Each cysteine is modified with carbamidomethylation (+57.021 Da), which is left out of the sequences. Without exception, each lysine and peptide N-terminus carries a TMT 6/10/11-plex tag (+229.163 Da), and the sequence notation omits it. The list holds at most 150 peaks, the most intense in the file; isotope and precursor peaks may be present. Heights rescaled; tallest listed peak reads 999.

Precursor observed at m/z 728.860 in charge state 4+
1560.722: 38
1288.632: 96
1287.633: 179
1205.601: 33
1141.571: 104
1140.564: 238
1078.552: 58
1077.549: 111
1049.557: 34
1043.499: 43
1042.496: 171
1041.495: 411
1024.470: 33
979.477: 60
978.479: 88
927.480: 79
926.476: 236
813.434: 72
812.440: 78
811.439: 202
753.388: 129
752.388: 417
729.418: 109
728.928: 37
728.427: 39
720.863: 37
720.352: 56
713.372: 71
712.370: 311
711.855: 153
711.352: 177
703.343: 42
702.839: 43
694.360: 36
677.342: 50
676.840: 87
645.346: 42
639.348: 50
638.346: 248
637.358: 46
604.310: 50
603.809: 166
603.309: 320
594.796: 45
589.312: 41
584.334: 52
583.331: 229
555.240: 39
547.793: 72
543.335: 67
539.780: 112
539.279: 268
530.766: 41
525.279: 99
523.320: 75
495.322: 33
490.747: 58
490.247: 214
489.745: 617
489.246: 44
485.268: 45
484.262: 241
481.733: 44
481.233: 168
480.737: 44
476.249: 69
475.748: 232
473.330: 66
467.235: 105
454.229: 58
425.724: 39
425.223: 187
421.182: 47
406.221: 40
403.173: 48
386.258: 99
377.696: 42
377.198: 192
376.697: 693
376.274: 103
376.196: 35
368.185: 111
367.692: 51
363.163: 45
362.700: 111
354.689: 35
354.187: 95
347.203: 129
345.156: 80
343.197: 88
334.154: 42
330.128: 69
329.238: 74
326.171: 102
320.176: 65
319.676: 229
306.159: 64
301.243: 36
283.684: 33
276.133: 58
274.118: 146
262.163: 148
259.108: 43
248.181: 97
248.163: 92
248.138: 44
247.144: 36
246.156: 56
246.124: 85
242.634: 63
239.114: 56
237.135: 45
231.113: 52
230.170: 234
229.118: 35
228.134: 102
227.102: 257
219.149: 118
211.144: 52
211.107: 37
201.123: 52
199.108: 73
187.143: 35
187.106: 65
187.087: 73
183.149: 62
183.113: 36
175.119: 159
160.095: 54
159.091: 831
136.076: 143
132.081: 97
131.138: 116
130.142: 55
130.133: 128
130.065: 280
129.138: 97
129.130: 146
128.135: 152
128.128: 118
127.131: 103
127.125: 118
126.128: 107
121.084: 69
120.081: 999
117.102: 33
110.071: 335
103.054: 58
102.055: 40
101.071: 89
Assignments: y1 = 175.119, y2 = 246.156, y3 = 347.203, y4 = 484.262, y4 2+ = 242.634, y5 = 583.331, y6 = 712.370, y7 = 811.439, y7 2+ = 406.221, y8 = 926.476, y9 = 1041.495, y10 = 1140.564, y11 = 1287.633, b1 = 329.238, b2 = 386.258, b3 = 523.320, b3 2+ = 262.163, b4 = 638.346, b4 2+ = 319.676, b5 = 752.388, b5 2+ = 376.697, b6 2+ = 425.223, b7 = 978.479, b7 2+ = 489.745, b8 = 1077.549, b8 2+ = 539.279, b9 = 1205.601, b9 2+ = 603.309, b10 2+ = 676.840, b11 2+ = 720.352, y4-NH3 = 467.235, y6-H2O = 694.360, y9-NH3 = 1024.470, b5-H2O 2+ = 367.692, b5-NH3 2+ = 368.185, b7-H2O 2+ = 480.737, b7-NH3 2+ = 481.233, b8-NH3 2+ = 530.766, b9-NH3 2+ = 594.796, b11-H2O 2+ = 711.352, a1 = 301.243, a3 = 495.322, a8 = 1049.557, int PE-CO = 199.108, int EV-CO = 201.123, int EV-H2O = 211.107, int FV-CO = 219.149, int PE = 227.102, int VQ = 228.134, int EV = 229.118, int VH = 237.135, int HT = 239.114, int SW-CO = 246.124, int FV = 247.144, int QF-CO = 248.138, int SW = 274.118, int QF = 276.133, int WF-CO = 306.159, int PEV = 326.171, int VDD = 330.128, int WF = 334.154, int QFS-H2O = 345.156, int QFS = 363.163, int PEVQ = 454.229, imm Q = 101.071, imm E = 102.055, imm H = 110.071, imm F = 120.081, imm W = 159.091, tag ion = 230.170, reporter ion = 126.128, reporter ion = 127.125, reporter ion = 127.131, reporter ion = 128.128, reporter ion = 128.135, reporter ion = 129.130, reporter ion = 129.138, reporter ion = 130.133, reporter ion = 130.142, reporter ion = 131.138, imm F M+1 = 121.084, imm W M+1 = 160.095, b4 2+ M+1 = 320.176, b5 2+ M+1 = 377.198, b6 2+ M+1 = 425.724, b7-NH3 2+ M+1 = 481.733, y4 M+1 = 485.268, b7 2+ M+1 = 490.247, b7 2+ M+2 = 490.747, b8 2+ M+1 = 539.780, y5 M+1 = 584.334, b9 2+ M+1 = 603.809, b9 2+ M+2 = 604.310, b4 M+1 = 639.348, b10 2+ M+1 = 677.342, b11-H2O 2+ M+1 = 711.855, y6 M+1 = 713.372, b5 M+1 = 753.388, y7 M+1 = 812.440, y8 M+1 = 927.480, b7 M+1 = 979.477, y9 M+1 = 1042.496, y9 M+2 = 1043.499, b8 M+1 = 1078.552, y10 M+1 = 1141.571, y11 M+1 = 1288.632
Best hit: VGHDNPEVQFSWFVDDVEVHTAR
Estimated probability: 99%
Molecular formula: C128[13C]4H191N34[15N]O40; Calculated mass: 2911.4092 Da; Explained intensity: 83%; Specificity: one end was not made by the enzyme

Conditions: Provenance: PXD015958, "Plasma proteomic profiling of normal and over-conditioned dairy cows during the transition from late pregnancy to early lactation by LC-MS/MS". Origin (species): Bos taurus. The study asks how the plasma proteome of dairy cows changes during the transition from late pregnancy to early lactation, and whether it differs between over-conditioned (high body condition score) and normal cows. Plasma from 5 cows per group at days -49, +7 and +21 relative to calving was measured by TMT 10plex quantitative proteomics, with a pooled internal standard in each plex. Conditions of this sample: strain: Holstein; material: blood plasma. Digestion: trypsin. Tandem mass spectra were obtained on Q Exactive Plus.